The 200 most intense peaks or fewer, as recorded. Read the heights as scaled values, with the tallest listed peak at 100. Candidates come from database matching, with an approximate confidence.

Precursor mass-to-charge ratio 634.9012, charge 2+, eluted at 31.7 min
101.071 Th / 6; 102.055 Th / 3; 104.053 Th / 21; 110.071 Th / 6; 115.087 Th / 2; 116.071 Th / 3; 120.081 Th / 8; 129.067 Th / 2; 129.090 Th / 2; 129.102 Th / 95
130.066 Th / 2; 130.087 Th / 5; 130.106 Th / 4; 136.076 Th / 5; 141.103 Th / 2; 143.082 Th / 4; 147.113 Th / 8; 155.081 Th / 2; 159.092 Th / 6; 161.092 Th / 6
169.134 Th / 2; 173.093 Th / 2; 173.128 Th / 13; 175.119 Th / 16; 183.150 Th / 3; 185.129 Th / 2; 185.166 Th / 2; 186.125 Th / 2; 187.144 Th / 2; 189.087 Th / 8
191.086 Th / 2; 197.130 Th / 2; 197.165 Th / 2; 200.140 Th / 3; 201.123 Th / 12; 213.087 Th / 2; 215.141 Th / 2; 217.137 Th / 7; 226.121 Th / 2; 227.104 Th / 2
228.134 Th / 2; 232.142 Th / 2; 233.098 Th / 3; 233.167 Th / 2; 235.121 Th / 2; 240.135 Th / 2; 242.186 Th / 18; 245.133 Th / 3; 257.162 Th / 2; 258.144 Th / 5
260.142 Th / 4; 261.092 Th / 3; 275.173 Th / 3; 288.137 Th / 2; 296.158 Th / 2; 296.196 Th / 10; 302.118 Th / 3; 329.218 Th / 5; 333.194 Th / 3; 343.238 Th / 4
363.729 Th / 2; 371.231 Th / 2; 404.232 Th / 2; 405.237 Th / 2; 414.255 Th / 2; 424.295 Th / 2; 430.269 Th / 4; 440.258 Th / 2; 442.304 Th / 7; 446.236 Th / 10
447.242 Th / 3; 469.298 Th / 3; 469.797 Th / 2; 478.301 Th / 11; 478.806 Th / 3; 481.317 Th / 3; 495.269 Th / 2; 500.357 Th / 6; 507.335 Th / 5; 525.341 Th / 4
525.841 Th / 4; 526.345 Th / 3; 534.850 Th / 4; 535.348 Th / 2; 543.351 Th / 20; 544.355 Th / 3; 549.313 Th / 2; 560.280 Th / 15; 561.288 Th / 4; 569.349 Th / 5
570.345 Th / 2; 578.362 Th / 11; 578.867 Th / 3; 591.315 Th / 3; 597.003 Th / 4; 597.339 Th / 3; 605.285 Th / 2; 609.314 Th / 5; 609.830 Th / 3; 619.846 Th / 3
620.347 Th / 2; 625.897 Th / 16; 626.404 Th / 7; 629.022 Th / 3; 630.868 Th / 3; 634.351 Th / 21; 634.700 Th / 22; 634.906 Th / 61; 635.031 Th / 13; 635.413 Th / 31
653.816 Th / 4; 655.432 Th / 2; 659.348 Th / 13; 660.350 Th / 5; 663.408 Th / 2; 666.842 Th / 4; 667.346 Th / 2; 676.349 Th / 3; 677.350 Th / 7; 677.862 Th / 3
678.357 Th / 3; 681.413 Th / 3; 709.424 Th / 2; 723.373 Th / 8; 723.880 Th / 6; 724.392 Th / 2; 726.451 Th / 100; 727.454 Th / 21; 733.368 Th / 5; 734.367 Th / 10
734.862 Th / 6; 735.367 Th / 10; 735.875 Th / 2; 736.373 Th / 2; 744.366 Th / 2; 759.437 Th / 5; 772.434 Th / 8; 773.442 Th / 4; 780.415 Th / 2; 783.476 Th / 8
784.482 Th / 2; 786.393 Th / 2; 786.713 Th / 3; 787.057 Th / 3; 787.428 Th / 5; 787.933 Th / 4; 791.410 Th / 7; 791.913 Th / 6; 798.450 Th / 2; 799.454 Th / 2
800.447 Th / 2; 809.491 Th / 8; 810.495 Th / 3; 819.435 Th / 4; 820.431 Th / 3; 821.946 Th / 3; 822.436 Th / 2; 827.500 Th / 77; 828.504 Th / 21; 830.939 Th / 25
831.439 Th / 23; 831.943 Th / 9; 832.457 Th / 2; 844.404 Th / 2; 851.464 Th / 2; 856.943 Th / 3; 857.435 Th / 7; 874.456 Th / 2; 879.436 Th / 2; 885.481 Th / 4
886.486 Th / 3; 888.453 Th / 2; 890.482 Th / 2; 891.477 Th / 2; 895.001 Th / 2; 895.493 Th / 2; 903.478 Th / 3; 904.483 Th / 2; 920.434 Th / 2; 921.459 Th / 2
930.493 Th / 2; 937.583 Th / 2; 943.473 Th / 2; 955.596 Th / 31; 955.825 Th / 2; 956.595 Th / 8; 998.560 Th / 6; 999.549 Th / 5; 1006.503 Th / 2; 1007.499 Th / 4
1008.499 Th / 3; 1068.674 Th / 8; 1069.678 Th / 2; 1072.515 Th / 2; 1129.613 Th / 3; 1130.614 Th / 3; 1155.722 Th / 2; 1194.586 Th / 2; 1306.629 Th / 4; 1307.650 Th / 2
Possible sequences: {"LSLKTPEVIIR": "99%"}
Modified residues: none; Explained intensity: 43%; Cleavages seen: 7 of 10; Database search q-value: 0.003; From protein: DNA-directed RNA polymerase subunit beta' (rpoC, B2UQY1); Protein positions: 287-297; Order not fixed by the main ion series: P6-E7, V8-I10
Assigned peaks: 102.055 imm(E) | 173.128 a2 | 175.119 y1 | 201.123 b2 | 227.104 int. PE | 242.186 int. LK | 296.196 b3-H2O | 329.218 int. SLK | 363.729 y6++ | 414.255 y7++ | 424.295 b4-H2O | 430.269 int. SLKT | 442.304 b4 | 469.298 y8-H2O++ | 469.797 y8-H2O++ isotope | 478.301 y8++ | 478.806 y8++ isotope | 500.357 y4 | 525.341 b5-H2O | 526.345 b5-H2O isotope | 534.850 y9++ | 535.348 y9++ isotope | 543.351 b5 | 544.355 b5 isotope | 569.349 y10-H2O++ | 578.362 y10++ | 578.867 y10++ isotope | 625.897 parent-H2O++ | 626.404 parent-H2O++ isotope | 634.906 parent++ | 635.413 parent++ isotope | 709.424 y6-NH3 | 726.451 y6 | 727.454 y6 isotope | 809.491 y7-H2O | 810.495 y7-H2O isotope | 827.500 y7 | 828.504 y7 isotope | 937.583 y8-H2O | 955.596 y8 | 956.595 y8 isotope | 1068.674 y9 | 1069.678 y9 isotope | 1155.722 y10

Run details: The sample comes from Akkermansia muciniphila ATCC BAA-835. The sample: strain: MucT (ATCC BAA-835); material: cells; medium: basal medium; treatment: vehicle control; time: 12 h. Proteolytic enzyme: trypsin. MS2 spectra: HCD, acquired on Orbitrap Exploris 480.